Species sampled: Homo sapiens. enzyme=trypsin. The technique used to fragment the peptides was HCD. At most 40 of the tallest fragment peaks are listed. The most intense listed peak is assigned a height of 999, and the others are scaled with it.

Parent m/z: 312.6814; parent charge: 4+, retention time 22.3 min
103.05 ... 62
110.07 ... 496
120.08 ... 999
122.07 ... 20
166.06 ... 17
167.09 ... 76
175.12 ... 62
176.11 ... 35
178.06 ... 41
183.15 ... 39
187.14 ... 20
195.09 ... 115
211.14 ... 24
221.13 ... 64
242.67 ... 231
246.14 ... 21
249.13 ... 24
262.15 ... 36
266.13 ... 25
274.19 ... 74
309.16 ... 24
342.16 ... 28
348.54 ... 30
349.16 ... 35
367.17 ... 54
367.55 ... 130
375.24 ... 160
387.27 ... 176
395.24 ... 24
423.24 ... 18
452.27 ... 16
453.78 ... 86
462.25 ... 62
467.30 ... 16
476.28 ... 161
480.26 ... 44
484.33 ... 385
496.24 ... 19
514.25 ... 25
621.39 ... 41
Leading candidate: FGHATIHPLVR (99%)
Mods: none; Explained intensity: 78%; Species: Homo sapiens; Precursor neutral mass: 1246.696 Da; Order not shown by the fragments: A4-T5
Fragment ions: 175.12 -> y1 | 274.19 -> y2 | 387.27 -> y3 | 484.33 -> y4 | 242.67 -> y4++ | 621.39 -> y5 | 453.78 -> y8++ | 348.54 -> y9+++ | 367.55 -> y10+++ | 342.16 -> b3 | 514.25 -> b5 | 467.30 -> y4-NH3 | 496.24 -> b5-H2O | 167.09 -> int(GH-CO) | 183.15 -> int(PL-CO) | 195.09 -> int(GH) | 211.14 -> int(PL) | 266.13 -> int(GHA) | 367.17 -> int(GHAT) | 423.24 -> int(HATI) | 110.07 -> immonium H | 120.08 -> immonium F